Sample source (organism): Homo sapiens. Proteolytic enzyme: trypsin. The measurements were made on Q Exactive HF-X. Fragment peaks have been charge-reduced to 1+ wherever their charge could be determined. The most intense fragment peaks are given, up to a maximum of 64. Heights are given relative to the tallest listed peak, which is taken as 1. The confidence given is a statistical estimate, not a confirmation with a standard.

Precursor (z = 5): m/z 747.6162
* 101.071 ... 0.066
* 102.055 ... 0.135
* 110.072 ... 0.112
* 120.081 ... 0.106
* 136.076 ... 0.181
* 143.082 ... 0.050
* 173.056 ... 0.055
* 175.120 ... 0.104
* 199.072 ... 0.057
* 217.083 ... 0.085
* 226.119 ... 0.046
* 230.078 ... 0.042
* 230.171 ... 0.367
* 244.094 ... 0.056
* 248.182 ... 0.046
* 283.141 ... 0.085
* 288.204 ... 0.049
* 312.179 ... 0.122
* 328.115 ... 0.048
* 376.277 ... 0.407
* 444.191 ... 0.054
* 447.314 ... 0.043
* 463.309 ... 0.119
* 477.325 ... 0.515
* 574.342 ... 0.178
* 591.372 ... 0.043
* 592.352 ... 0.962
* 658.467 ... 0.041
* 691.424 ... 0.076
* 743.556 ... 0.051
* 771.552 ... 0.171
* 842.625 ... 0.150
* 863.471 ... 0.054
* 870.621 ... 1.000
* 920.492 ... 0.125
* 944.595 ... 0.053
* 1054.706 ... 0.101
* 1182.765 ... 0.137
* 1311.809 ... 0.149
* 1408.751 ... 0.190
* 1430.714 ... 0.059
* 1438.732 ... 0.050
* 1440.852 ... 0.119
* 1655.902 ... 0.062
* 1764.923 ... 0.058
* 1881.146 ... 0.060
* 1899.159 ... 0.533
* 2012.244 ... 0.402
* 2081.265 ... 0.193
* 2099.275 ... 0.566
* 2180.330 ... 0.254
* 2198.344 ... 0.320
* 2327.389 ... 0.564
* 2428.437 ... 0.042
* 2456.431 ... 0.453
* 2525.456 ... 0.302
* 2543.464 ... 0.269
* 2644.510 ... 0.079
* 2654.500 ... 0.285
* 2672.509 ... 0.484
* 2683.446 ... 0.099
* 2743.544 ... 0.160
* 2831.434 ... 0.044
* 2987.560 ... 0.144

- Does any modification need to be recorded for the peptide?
  Yes. Modification(s): a TMT 6/10/11-plex tag on the N-terminus, a TMT 6/10/11-plex tag on K2, a TMT 6/10/11-plex tag on K11 and a TMT 6/10/11-plex tag on K27.

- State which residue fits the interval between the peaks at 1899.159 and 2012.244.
  Here the gap is 113.085, a match for leucine or isoleucine (L/I) with its residue mass of 113.084.

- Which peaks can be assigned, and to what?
  376.28 [y1 +K(+229.16)] | 477.33 [y2 +T] | 592.35 [y3 +D] | 691.42 [y4 +V] | 863.47 [y6 +DG] | 920.49 [y7 +G] | 658.47 [b2 +(+229.16)-AK(+229.16)] | 771.55 [b3 +L] | 870.62 [b4 +V] | 1054.71 [b6 +PS] | 1182.77 [b7 +Q] | 1311.81 [b8 +E] | 1440.85 [b9 +E] | 1899.16 [b11 +TK(+229.16)] | 2012.24 [b12 +L] | 2099.28 [b13 +S] | 2198.34 [b14 +V] | 2327.39 [b15 +E] | 2456.43 [b16 +E] | 2543.46 [b17 +S] | 2672.51 [b18 +E] | 2743.54 [b19 +A] | 574.34 [y3-H2O] | 1881.15 [b11-H2O] | 2081.27 [b13-H2O] | 2180.33 [b14-H2O] | 2525.46 [b17-H2O] | 2654.50 [b18-H2O] | 743.56 [a3] | 842.63 [a4] | 2428.44 [a16] | 2644.51 [a18] | 143.08 [internal AA] | 173.06 [internal GD] | 199.07 [internal ES-H2O] | 217.08 [internal ES] | 230.08 [internal GDG] | 244.09 [internal AGD] | 101.07 [immonium Q] | 102.06 [immonium E] | 230.17 [whole tag]

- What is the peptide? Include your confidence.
  (+229.16)-AK(+229.16)LVPSQEETK(+229.16)LSVEESEAAGDGVDTK(+229.16)
Probability correct: 0.99
Alternatives: none

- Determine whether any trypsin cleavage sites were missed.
  The enzyme failed to cut after K2 and K11, giving a count of 2.

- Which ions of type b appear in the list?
  b2, b3, b4, b6, b7, b8, b9, b11, b12, b13, b14, b15, b16, b17, b18 and b19.

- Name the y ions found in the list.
  y1, y2, y3, y4, y6 and y7.

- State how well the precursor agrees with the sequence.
  Error in ppm: 0.0 (calculated m/z 747.6162).